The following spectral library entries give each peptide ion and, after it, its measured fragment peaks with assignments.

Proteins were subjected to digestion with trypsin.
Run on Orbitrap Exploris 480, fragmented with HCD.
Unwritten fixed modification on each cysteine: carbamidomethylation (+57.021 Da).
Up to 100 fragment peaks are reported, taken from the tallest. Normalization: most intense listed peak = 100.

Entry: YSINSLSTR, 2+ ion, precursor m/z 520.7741
101.071 <3>
102.055 <2>
104.053 <8>
110.071 <3>
112.087 <3> immonium R-17
115.086 <3>
119.049 <3>
120.081 <8>
129.102 <16>
130.087 <3>
136.076 <100> immonium Y
140.107 <2>
141.102 <8>
143.118 <14>
145.061 <3>
147.113 <7>
158.092 <2> y1-17
169.097 <7>
169.133 <3>
171.113 <12>
171.149 <2>
173.128 <11> int. SI-28
175.119 <25> y1
178.086 <7>
183.113 <3> int. SI-18
183.149 <5>
185.092 <2>
185.128 <3>
185.164 <2>
188.073 <2>
193.097 <2>
197.128 <3>
199.144 <2>
200.139 <3> int. IN-28
201.123 <6> int. SI
202.082 <2> int. NS
205.097 <2>
211.145 <2>
219.079 <2>
223.108 <35> a2
225.098 <2>
228.134 <6> int. IN
233.093 <11> b2-18
233.131 <5>
244.165 <8>
251.102 <27> b2
258.143 <2>
259.139 <3> y2-17
261.089 <3>
261.125 <3>
270.181 <5>
276.167 <3> y2
287.176 <2>
300.156 <2>
315.166 <4> int. SIN
346.176 <9> b3-18
356.157 <2>
363.199 <14> y3
447.223 <3>
456.322 <3>
476.284 <13> y4
477.294 <2>
484.778 <6>
485.289 <3>
488.272 <7>
503.256 <4>
504.239 <2>
516.295 <15>
525.352 <5>
563.315 <34> y5
569.330 <2>
570.333 <2>
600.332 <4>
645.357 <6>
655.368 <5>
658.372 <2>
659.349 <4> y6-18
660.333 <10> b6-18
677.358 <88> y6
688.325 <4>
750.390 <2>
754.439 <9>
757.415 <5>
758.413 <10>
773.416 <6> y7-17
779.355 <5>
790.442 <49> y7
808.422 <4>
813.437 <2>
838.531 <5>
853.504 <12>
859.466 <5> y8-18
860.451 <7> y8-17
866.532 <7>
870.522 <3>
871.497 <7>
877.474 <50> y8
887.460 <4>
888.451 <2>
895.451 <2>
Estimated confidence: confident

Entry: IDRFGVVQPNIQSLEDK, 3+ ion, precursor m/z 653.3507
101.071 <38> immonium Q
101.723 <3>
102.054 <2> immonium E
115.949 <5>
117.102 <5>
120.081 <8> immonium F
129.102 <12> y1-18
130.087 <3> y1-17
131.081 <3>
136.075 <6>
147.113 <8> y1
167.081 <3>
171.076 <4>
175.119 <5>
182.045 <14>
184.108 <5> b3-18^2
185.165 <7>
199.071 <4>
200.139 <4> int. VQ-28
201.123 <3> a2
209.092 <2>
212.103 <23> int. PN
213.159 <3>
217.137 <5>
228.134 <13> int. VQ
244.090 <3>
245.133 <3>
246.042 <3>
262.142 <13> y2
263.070 <10>
272.171 <3>
280.164 <2>
323.134 <4>
325.187 <8> int. VQP
330.695 <11>
344.693 <3> b6^2
373.171 <5> y3-18
375.236 <3>
380.230 <12>
385.221 <4> b3
391.183 <7> y3
394.226 <6> b7^2
402.741 <6>
408.227 <3>
408.722 <3>
436.217 <4>
444.259 <4>
453.245 <6> int. QPNI
458.258 <7> b8^2
504.268 <6> y4
513.760 <6> y9-17^2
522.273 <42> y9^2
540.277 <4> int. PNIQS
575.294 <7>
577.296 <9> y10-18^2
589.313 <9> b5
591.298 <25> y5
621.247 <3>
635.352 <3>
636.347 <4>
644.856 <4>
660.384 <12> a6
674.362 <8>
687.397 <4>
688.378 <76> b6
701.346 <6> y6-18
702.333 <13> y6-17
719.358 <26> y6
729.336 <3>
752.415 <4>
759.452 <17> a7
782.409 <3>
787.446 <70> b7
799.410 <3>
802.421 <7>
804.472 <4>
816.437 <10>
832.441 <20> y7
841.393 <3>
842.408 <4>
887.511 <14> a8
892.431 <3>
897.434 <5>
898.453 <4>
915.504 <66> b8
923.478 <3>
946.483 <15> y8
956.416 <6>
957.440 <9>
958.455 <3>
979.457 <7>
1025.508 <3>
1026.510 <13> y9-17
1043.538 <100> y9
1061.577 <3>
1092.583 <3>
1109.570 <4> b10-17
1126.597 <6> b10
1137.544 <3>
1154.570 <9> y10-17
Estimated confidence: confident